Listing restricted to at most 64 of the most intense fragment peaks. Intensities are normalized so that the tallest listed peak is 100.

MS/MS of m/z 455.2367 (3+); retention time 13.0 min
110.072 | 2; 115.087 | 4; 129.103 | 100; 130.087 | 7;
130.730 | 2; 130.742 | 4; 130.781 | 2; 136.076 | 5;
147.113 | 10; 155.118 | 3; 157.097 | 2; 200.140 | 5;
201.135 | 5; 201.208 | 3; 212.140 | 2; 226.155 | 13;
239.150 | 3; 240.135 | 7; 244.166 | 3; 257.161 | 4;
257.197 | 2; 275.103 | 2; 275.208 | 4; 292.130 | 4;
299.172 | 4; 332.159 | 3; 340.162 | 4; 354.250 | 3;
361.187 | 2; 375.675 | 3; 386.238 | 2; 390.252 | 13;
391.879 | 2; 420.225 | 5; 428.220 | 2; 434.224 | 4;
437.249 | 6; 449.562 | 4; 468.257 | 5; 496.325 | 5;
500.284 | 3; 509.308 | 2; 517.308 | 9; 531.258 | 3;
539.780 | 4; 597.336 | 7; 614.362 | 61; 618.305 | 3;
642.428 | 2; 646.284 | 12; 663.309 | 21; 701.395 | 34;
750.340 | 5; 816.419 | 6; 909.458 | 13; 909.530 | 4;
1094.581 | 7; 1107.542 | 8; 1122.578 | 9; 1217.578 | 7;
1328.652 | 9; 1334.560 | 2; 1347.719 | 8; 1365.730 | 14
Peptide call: KQYQDSPNQKK, 99%
Mass error: -0.7 ppm; Organism: Homo sapiens; Precursor neutral mass: 1362.688 Da; Order not fixed by the main ion series: N8-Q9
Annotated peaks: 129.103 -> y1-H2O | 614.362 -> y5 | 701.395 -> y6 | 663.309 -> b5 | 646.284 -> b5-NH3 | 147.113 -> y1 | 517.308 -> y4 | 1107.542 -> y9 | 240.135 -> b2-NH3 | 130.087 -> y1-NH3 | 597.336 -> y5-NH3 | 816.419 -> y7 | 468.257 -> internal-PNQK | 136.076 -> imm. Y | 420.225 -> b3 | 750.340 -> b6 | 340.162 -> internal-PNQ | 449.562 -> precursor-NH3^3+ | 275.208 -> y2 | 292.130 -> internal-QY | 257.161 -> b2 | 299.172 -> y5-NH3^2+ | 239.150 -> b2-H2O | 375.675 -> b6^2+ | 531.258 -> b4-NH3 | 332.159 -> b5^2+ | 500.284 -> y4-NH3 | 618.305 -> y10^2+ | 257.197 -> y2-H2O | 386.238 -> y3-NH3

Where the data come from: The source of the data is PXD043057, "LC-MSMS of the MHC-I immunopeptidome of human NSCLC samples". The sample material stems from Homo sapiens. Sample details: material: lung tumor tissue; clinical group: non-small cell lung carcinoma; extract: MHC class I immunoprecipitation (W6/32), eluted peptides. Data were acquired on peptides that had not been treated with a protease. Note that the instrument was orbitrap.